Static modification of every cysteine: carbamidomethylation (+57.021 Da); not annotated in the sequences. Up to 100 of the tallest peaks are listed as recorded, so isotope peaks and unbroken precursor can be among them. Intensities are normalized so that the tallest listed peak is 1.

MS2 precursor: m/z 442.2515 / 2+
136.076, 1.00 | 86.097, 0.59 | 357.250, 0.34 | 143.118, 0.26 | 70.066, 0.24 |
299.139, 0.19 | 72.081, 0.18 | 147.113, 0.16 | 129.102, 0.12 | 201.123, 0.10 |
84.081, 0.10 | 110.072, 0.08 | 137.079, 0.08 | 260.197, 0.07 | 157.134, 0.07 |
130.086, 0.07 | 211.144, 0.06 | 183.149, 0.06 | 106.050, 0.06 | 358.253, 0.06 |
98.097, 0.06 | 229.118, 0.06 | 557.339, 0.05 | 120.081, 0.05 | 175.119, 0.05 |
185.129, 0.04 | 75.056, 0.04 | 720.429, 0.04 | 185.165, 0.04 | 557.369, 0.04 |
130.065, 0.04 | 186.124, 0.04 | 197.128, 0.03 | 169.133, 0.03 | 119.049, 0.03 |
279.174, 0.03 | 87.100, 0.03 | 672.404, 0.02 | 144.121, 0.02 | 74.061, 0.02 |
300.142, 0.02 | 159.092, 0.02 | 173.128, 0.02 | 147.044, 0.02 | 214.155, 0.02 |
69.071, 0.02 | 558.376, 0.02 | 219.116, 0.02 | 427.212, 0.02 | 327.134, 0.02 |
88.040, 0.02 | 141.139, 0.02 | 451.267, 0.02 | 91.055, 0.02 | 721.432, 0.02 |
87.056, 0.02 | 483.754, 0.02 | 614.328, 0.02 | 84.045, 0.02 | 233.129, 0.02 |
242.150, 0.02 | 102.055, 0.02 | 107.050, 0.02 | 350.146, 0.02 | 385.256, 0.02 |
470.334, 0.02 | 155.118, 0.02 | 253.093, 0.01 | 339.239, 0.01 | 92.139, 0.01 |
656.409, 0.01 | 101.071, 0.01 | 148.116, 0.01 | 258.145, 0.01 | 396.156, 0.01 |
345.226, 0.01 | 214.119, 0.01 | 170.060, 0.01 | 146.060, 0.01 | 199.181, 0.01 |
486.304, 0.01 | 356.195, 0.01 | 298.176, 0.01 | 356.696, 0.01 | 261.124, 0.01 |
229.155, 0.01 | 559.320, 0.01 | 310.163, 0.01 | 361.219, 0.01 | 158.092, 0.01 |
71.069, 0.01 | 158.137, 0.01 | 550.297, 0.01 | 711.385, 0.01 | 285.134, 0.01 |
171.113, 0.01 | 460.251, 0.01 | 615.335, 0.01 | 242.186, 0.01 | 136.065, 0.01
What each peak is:
147.113: y1
260.197: y2
357.250: y3
470.334: y4
557.369: y5
720.429: y6
327.134: b2
129.102: y1-18
130.086: y1-17
242.186: y2-18
339.239: y3-18
396.156: b3-18
299.139: a2
173.128: internal-SI-28
183.149: internal-IP-28
201.123: internal-SI
211.144: internal-IP
298.176: internal-SIP
70.066: Imm-P
84.081: Imm-K-17
86.097: Imm-L/I
136.076: Imm-Y
71.069: Imm-P iso1
87.100: Imm-L/I iso1
137.079: Imm-Y iso1
148.116: y1 iso1
300.142: a2 iso1
358.253: y3 iso1
558.376: y5 iso1
721.432: y6 iso1
Best match: YYSIPLK
Est. probability: 99%
Theoretical neutral mass: 882.4851 Da
Error: +3.8 ppm
Cleavages seen: 6 of 6
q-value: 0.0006
From protein: Glycosyl transferase group 1 (Cst_c07770, L7VMT8)
Residues: 60-66
Neutral mass: 882.488 Da

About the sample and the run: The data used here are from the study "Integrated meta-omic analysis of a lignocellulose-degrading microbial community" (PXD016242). Digestion protease: trypsin. Run on Q Exactive, fragmented with HCD.